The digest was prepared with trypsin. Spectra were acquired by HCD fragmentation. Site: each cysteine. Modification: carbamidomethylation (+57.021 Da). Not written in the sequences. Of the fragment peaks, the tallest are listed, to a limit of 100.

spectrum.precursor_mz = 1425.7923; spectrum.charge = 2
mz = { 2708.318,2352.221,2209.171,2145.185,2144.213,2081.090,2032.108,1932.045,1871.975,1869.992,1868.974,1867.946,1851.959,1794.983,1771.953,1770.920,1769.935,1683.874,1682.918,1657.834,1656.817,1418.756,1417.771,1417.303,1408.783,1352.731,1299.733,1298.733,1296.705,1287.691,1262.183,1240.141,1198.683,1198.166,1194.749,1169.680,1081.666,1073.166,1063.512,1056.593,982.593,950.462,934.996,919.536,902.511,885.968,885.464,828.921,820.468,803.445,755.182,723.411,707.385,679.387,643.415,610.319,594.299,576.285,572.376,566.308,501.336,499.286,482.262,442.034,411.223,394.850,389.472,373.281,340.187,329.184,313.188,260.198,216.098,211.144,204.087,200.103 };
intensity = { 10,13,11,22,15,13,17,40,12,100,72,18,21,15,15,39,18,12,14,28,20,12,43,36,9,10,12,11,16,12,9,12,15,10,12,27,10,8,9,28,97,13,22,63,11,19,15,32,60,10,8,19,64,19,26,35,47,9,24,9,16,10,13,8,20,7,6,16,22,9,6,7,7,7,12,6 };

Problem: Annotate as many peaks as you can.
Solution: internal-AQ (200.103) | internal-PL (211.144) | b2 (216.098) | y2 (260.198) | internal-AQL (313.188) | b3 (329.184) | internal-PLE (340.187) | y3 (373.281) | internal-PLEA (411.223) | internal-PLEAA (482.262) | y4 (501.336) | a5 (566.308) | y5 (572.376) | b5-H2O (576.285) | b5 (594.299) | internal-PLEAAQ (610.319) | y6 (643.415) | a6 (679.387) | b6 (707.385) | b7-NH3 (803.445) | b7 (820.468) | b14 2+ (828.921) | b15 2+ (885.464) | b15 2+ isotope (885.968) | b8-NH3 (902.511) | b8 (919.536) | b16 2+ (934.996) | y9 (982.593) | b9 (1056.593) | y10 (1081.666) | b10 (1169.680) | y11 (1194.749) | b23-NH3 2+ (1287.691) | b11 (1298.733) | b11 isotope (1299.733) | b24 2+ (1352.731) | b14 (1656.817) | b14 isotope (1657.834) | b15 (1769.935) | y16 (1794.983) | b16-NH3 (1851.959) | b16 (1868.974) | b16 isotope (1869.992) | y17 (1932.045) | y19 (2144.213)

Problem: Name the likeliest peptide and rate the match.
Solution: NTIQHILVHIENEDIVPLEAAQLLK
Confidence in the match: confident

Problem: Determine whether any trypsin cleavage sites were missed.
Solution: Zero.

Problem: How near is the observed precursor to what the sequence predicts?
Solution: The error is +1.7 ppm, given a calculated m/z of 1425.7898.